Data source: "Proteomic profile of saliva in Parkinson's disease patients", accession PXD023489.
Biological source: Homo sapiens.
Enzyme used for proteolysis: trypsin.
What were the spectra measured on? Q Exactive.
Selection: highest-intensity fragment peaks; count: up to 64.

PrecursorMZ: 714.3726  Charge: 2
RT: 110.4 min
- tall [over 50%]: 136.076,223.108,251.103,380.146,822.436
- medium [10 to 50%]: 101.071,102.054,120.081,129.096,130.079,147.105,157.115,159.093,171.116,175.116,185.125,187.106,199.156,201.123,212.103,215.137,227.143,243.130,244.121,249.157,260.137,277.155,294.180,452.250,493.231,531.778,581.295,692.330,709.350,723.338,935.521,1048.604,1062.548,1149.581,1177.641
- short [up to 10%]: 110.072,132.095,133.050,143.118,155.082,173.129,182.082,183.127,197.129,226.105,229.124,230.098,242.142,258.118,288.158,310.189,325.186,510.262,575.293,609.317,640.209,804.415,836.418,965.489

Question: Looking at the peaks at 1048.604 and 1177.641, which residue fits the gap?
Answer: Here the gap is 129.037, a match for glutamate (E) with its residue mass of 129.043.

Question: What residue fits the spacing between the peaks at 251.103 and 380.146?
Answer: The match is glutamate (E): gap 129.043, residue mass 129.043.

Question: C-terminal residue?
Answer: K, lysine.

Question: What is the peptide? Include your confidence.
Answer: SYELILQEGTFK 0.99

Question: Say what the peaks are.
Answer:
ion	m/z
imm(Q)	101.071
imm(E)	102.054
imm(F)	120.081
imm(Y)	136.076
a2	223.108
b2	251.103
y2-NH3	277.155
y2	294.180
b3	380.146
y4	452.250
b4	493.231
y5	581.295
y6-NH3	692.330
y6	709.350
y7-H2O	804.415
y7	822.436
y8	935.521
y9	1048.604
y10	1177.641

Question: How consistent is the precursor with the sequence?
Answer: That is an error of -2.6 ppm, since the calculated m/z is 714.3745.

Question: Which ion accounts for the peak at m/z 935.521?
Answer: m/z 935.521 = y8; the last 8 residues (ILQEGTFK), charge 1+.

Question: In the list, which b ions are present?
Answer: b2, b3 and b4.